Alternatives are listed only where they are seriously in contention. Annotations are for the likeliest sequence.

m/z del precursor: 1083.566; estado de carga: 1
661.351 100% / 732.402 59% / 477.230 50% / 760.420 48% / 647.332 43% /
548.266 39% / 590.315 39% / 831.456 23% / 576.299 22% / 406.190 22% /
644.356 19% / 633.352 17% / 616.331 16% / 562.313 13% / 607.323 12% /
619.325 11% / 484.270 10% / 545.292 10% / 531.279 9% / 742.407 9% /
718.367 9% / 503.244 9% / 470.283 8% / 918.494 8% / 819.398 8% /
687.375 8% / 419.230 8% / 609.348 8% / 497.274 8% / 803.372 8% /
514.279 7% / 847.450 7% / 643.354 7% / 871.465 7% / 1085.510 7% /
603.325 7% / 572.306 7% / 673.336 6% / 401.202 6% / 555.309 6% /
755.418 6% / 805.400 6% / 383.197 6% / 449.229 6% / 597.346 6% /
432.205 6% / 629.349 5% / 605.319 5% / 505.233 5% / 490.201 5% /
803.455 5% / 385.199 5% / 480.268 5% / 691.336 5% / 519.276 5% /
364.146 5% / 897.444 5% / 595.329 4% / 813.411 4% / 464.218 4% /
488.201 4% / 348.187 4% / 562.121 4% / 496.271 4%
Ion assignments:
  348.187 b3 +AIY
  477.230 b4 +E
  590.315 b5 +L
  661.351 b6 +A
  760.420 b7 +V
  831.456 b8 +A
  918.494 b9 +S
  718.367 y7-H2O
  572.306 b5-H2O
  742.407 b7-H2O
  562.313 a5
  633.352 a6
  803.455 a8
  406.190 int. IYE
  519.276 int. IYEL
Match: AIYELAVASF
Confidence: 0.99
Alternatives: none found
Chemical formula: C52H78N10O15 | Theoretical neutral mass: 1082.5648 Da | Share of listed intensity explained: 43% | Cleavages seen: 7 of 9 | From protein: Cytochrome c oxidase subunit 7A2, mitochondrial (COX7A2, P14406) | Position in protein: 69-78 | Taxon: Homo sapiens | Stretches of unproven order: A1-Y3

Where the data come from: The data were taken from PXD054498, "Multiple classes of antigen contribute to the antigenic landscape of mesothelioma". The sample originates from Homo sapiens. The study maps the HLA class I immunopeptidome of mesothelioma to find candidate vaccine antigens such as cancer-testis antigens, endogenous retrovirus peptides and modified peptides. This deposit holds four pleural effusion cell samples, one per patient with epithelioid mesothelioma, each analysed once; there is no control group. Sample conditions: material: pleural effusion cells; clinical group: epithelioid malignant pleural mesothelioma; extract: HLA class I peptides (W6/32 immunoprecipitation). The workflow contained no protease digestion step. Measurements were performed with Bruker Daltonics timsTOF series as the instrument.